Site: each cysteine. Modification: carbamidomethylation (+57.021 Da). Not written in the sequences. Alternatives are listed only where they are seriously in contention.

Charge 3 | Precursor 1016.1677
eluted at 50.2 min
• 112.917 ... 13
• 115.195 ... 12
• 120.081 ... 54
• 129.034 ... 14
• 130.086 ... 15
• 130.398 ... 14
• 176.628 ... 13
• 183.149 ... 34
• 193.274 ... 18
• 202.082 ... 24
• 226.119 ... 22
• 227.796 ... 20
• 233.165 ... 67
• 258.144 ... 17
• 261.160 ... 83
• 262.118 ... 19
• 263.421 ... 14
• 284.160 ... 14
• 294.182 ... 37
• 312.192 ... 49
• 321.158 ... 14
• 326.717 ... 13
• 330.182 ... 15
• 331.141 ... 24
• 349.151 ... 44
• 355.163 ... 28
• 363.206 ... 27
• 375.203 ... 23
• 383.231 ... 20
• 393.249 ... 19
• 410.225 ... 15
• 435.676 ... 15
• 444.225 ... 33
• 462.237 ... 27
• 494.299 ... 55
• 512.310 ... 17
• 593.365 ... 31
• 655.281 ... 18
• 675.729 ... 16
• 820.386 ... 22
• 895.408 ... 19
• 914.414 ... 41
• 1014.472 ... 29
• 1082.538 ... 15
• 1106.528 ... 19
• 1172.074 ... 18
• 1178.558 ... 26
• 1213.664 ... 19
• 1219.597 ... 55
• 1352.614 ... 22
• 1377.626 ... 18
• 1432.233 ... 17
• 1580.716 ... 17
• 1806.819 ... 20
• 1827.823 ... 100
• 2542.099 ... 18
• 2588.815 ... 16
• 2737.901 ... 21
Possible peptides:
* LFNSFPITVTVPQEVSSPNFMENVAEK + a sodium ion in place of a proton (+21.982 Da) (site open) (0.40)
* something else (0.60)
Identified fragments:
820.39	y7
1178.56	y10 +PNF
1352.61	y12 +SS
1827.82	y16
914.41	y16^2
1014.47	y18^2 +TV
1219.60	y22^2
261.16	b2 +LF
375.20	b3 +N
462.24	b4 +S
130.09	y1-NH3
258.14	y2-H2O
444.23	b4-H2O
233.17	a2
202.08	NS internal
226.12	PQ internal
262.12	FN internal
294.18	PIT-H2O internal
312.19	PIT internal
331.14	FNS-H2O internal
349.15	FNS internal
512.31	PITVT internal
120.08	immonium F

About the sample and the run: Peptides were produced with trypsin as the protease. For these measurements the instrument was Q Exactive.